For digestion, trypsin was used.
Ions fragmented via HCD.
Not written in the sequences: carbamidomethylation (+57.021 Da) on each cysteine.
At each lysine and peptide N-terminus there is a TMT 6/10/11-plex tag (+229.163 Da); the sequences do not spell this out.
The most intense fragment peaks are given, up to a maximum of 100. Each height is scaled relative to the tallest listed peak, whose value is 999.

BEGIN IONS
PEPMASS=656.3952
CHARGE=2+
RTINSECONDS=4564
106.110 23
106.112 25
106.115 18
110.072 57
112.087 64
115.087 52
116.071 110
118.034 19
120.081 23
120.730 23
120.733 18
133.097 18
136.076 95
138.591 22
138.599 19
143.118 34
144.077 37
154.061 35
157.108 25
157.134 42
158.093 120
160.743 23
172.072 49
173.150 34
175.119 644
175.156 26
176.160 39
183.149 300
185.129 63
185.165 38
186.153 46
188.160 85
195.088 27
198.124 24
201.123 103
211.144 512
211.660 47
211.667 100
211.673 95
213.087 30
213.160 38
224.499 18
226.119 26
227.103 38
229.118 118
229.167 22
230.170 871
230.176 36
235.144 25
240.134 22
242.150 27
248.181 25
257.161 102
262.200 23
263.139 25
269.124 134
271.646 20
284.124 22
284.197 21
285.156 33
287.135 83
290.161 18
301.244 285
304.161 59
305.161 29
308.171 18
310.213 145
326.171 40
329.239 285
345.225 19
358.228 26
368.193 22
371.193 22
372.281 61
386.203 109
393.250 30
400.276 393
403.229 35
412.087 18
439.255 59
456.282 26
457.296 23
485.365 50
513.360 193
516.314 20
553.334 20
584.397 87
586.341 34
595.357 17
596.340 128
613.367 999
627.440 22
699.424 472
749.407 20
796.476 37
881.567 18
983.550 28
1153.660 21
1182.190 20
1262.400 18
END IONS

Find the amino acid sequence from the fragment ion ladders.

Neutral precursor mass: 1310.776 Da, from m/z 656.3952 at charge 2+.

Series: y; read from: C-terminus; start: water plus a proton (19.018):
y1 175.119: +156.101 = R
y2 304.161: +129.042 = E
y3 403.229: +99.068 = V
y4 516.314: +113.085 = L/I
y5 613.367: +97.053 = P
y(n) 983.550: +370.183 = an open gap
Gap from the last y ion to MH+: 328.23 = V with the terminal +229.16

Stepping through the b ions from the N-terminus, beginning from a proton (1.007):
b1 329.239: +328.232 = V with the terminal +229.16
b2 400.276: +71.037 = A
b3 513.360: +113.084 = L/I
b4 584.397: +71.037 = A
b5 699.424: +115.027 = D
b6 796.476: +97.052 = P

For the matched peptide, VAIADPLVER, the calculated mass is 1310.776 Da. The mass differences alone cannot distinguish L from I.

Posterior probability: 99%
What each peak is:
mz,ion
175.12,y1
304.16,y2
403.23,y3
516.31,y4
613.37,y5
983.55,y9
329.24,b1
400.28,b2
513.36,b3
584.40,b4
699.42,b5
796.48,b6
157.11,y1-H2O
158.09,y1-NH3
287.14,y2-NH3
386.20,y3-NH3
595.36,y5-H2O
596.34,y5-NH3
301.24,a1
372.28,a2
485.37,a3
157.13,internal-AI-CO
183.15,internal-PL-CO
185.13,internal-AI
185.17,internal-LV-CO
201.12,internal-VE-CO
211.14,internal-PL
213.09,internal-DP
213.16,internal-LV
229.12,internal-VE
284.12,internal-ADP
310.21,internal-PLV
326.17,internal-DPL
371.19,internal-AIAD
439.26,internal-PLVE
112.09,immonium R-NH3
230.17,whole tag